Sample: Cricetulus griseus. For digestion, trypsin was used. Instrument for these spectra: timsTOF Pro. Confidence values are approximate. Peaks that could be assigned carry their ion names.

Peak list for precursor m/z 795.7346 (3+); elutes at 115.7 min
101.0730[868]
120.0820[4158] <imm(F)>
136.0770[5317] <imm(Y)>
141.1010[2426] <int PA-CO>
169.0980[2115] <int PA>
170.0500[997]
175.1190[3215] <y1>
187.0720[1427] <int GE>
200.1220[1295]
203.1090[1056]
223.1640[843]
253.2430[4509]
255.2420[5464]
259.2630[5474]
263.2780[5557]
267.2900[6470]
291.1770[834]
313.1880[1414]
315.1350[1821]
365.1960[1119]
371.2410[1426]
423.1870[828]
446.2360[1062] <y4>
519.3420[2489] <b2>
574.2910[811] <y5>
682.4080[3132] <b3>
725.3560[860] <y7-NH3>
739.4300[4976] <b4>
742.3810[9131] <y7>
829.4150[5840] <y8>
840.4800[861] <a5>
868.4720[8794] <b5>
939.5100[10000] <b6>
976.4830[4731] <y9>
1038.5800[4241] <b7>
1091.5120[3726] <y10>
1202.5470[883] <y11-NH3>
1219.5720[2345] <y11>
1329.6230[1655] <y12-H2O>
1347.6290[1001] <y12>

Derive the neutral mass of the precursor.
Neutral mass: 2384.182 Da; formula: (m/z − 1.00728) × 3.

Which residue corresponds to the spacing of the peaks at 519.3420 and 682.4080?
Gap: 163.0660 | Match: tyrosine (Y) | Residue mass: 163.0633

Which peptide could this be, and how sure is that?
[TMTpro]-LTYGEAVQQDFSPAQVGDR
Chance of being right: 99%

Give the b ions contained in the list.
b2, b3, b4, b5, b6 and b7.

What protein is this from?
alpha-mannosidase (I79_003606, G3H0F1), residues 80 to 98 (other genes whose proteins hold it: 1).

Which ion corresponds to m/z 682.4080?
The peak at m/z 682.4080 is b3: the first 3 residues (LTY), charge 1+.